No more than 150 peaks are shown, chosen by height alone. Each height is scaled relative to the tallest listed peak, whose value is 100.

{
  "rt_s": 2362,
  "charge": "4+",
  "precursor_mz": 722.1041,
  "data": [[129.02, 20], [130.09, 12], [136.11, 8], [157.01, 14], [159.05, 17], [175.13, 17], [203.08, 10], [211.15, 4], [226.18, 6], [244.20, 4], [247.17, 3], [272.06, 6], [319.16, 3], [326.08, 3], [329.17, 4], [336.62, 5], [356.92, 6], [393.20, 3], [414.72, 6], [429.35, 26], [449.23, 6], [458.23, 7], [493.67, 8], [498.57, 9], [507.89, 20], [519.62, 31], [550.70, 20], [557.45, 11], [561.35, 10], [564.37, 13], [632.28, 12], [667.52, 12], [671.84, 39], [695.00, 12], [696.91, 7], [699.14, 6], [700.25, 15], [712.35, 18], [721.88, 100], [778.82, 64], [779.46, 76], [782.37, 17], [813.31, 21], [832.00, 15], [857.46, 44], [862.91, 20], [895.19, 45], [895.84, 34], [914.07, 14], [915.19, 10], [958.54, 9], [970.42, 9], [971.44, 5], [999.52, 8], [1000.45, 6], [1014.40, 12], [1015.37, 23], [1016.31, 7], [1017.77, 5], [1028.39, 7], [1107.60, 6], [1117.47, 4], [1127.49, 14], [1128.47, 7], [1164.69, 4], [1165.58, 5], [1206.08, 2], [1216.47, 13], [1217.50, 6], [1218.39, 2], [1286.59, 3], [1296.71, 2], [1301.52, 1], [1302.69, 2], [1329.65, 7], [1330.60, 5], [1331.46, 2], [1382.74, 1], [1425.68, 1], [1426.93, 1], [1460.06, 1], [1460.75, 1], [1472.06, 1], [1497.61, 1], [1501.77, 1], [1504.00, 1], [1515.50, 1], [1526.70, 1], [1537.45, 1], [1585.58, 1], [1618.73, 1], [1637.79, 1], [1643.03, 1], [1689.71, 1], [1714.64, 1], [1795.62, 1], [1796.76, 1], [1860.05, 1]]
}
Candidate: SDPGWERSDSVLPASHGHLPQAGSLER
Confidence: 0.99
Modifications: none | Molecular formula: C123H189N39O42 | Bonds covered: 16 of 26 | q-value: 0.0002 | Order taken from the database: S1-D2, W5-E6, D9-S10, P13-A14, S15-H16, G17-H18, P20-Q21, G23-E26
Peak labels:
mz,ion
157.01,y1-H2O
159.05,immonium W
175.13,y1
203.08,b2
329.17,a4
336.62,b6++
356.92,b4
414.72,b7++
429.35,y8++
458.23,b8++
519.62,y15+++
557.45,y16+++
561.35,y5
632.28,y6
695.00,y13++
778.82,y15++
857.46,y8
862.91,y24+++
895.19,y25+++
958.54,b18++
970.42,y9
971.44,y9 isotope
1015.37,b19++
1117.47,b10
1127.49,b21++
1164.69,y11
1216.47,b11
1217.50,b11 isotope
1329.65,b12
1330.60,b12 isotope
1497.61,b14

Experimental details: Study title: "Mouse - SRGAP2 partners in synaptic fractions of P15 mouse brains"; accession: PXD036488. The sample material stems from Mus musculus. Proteolysis was carried out with trypsin. The instrument was Orbitrap Fusion, and the fragmentation method was HCD. The fragment scans are low resolution (about ±0.5 m/z).